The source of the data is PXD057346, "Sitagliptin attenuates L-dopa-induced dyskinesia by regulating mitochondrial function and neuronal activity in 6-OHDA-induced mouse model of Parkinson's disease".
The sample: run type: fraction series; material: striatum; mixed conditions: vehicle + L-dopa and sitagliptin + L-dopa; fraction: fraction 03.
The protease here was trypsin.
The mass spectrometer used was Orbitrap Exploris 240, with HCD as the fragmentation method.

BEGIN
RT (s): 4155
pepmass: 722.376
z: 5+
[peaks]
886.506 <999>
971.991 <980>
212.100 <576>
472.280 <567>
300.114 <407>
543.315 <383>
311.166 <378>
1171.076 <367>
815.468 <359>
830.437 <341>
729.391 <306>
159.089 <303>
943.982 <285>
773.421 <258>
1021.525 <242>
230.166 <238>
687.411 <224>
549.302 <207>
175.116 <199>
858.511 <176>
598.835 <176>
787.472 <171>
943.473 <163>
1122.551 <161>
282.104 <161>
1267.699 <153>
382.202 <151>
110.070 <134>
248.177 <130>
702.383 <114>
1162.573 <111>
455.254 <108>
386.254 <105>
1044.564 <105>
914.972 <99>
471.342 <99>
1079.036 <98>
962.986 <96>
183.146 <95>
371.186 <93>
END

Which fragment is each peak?
159.089: imm(W)
175.116: y1
212.100: int. PN
230.166: intact tag
282.104: int. PSD-H2O
300.114: int. PSD
311.166: int. PNV
382.202: int. APNV
455.254: y4-NH3
471.342: b2
472.280: y4
543.315: y5
549.302: b9++
598.835: b10++
687.411: b4
729.391: y6
787.472: a6
815.468: b6
830.437: y7
858.511: a7
886.506: b7
914.972: y17++
943.473: y18++
943.982: y18++ M+1
962.986: y19-H2O++
971.991: y19++
1021.525: y20++
1044.564: y9
1079.036: y21++
1122.551: y22++
1162.573: y23-NH3++
1171.076: y23++
1267.699: b11

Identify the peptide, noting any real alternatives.
- IK[TMT6plex]TDGAAPNVAPSDVGGGGGTNRELTITWAPLSR: 99%